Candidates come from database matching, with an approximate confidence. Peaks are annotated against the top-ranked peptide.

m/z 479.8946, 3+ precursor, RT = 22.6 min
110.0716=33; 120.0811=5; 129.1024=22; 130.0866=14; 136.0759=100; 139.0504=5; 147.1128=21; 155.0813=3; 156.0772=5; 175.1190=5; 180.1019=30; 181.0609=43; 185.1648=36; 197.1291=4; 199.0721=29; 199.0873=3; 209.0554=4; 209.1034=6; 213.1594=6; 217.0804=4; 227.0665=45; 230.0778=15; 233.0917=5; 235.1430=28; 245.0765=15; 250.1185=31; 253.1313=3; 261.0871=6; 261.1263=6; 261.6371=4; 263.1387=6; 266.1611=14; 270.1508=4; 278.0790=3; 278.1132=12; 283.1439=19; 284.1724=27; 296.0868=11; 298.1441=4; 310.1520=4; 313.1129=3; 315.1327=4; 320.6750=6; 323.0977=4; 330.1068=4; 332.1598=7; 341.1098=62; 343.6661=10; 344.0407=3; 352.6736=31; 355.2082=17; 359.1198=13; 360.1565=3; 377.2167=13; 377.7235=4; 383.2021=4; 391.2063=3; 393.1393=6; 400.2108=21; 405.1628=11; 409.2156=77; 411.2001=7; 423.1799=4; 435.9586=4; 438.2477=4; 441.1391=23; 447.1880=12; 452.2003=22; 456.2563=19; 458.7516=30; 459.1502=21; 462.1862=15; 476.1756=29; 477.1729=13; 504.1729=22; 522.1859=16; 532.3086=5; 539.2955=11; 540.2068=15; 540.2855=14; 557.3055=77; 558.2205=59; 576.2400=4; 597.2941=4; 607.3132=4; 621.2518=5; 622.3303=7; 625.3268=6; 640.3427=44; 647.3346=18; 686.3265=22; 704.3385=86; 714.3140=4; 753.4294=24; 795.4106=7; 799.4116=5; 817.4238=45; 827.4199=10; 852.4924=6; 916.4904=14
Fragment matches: 147.1128 is y1 +K, 284.1724 is y2 +H, 355.2082 is y3 +A, 456.2563 is y4 +T, 557.3055 is y5 +T, 704.3385 is y6 +M[Oxidation], 352.6736 is y6^2+, 817.4238 is y7 +I, 409.2156 is y7^2+, 916.4904 is y8 +V, 458.7516 is y8^2+, 540.2855 is y9^2+ +Y, 245.0765 is b2 +ED, 359.1198 is b3 +N, 522.1859 is b4 +Y, 621.2518 is b5 +V, 129.1024 is y1-H2O, 130.0866 is y1-NH3, 266.1611 is y2-H2O, 438.2477 is y4-H2O, 539.2955 is y5-H2O, 270.1508 is y5-H2O^2+, 640.3427 is y6-CH4SO, 686.3265 is y6-H2O, 320.6750 is y6-CH4SO^2+, 343.6661 is y6-H2O^2+, 753.4294 is y7-CH4SO, 799.4116 is y7-H2O, 377.2167 is y7-CH4SO^2+, 400.2108 is y7-H2O^2+, 852.4924 is y8-CH4SO, 227.0665 is b2-H2O, 341.1098 is b3-H2O, 504.1729 is b4-H2O, 217.0804 is a2, 185.1648 is internal-VI-CO, 209.1034 is internal-AH, 213.1594 is internal-VI, 230.0778 is internal-DN, 235.1430 is internal-YV-CO, 250.1185 is internal-NY-CO, 261.1263 is internal-IM[Oxidation], 263.1387 is internal-YV, 278.1132 is internal-NY, 310.1520 is internal-TAH, 393.1393 is internal-DNY, 411.2001 is internal-TTAH, 110.0716 is imm. H, 136.0759 is imm. Y
Best hit: EDNYVIM[Oxidation]TTAHK
Chance of being right: 0.99
PTMs: oxidation on M7 | Cleavages seen: 10 of 11 | Protein match: Endoplasmic reticulum lectin 1 (ERLEC1, Q96DZ1) | Neutral mass: 1436.662 Da

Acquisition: Source organism: Homo sapiens. Enzyme used for proteolysis: trypsin. The fragmentation method was HCD.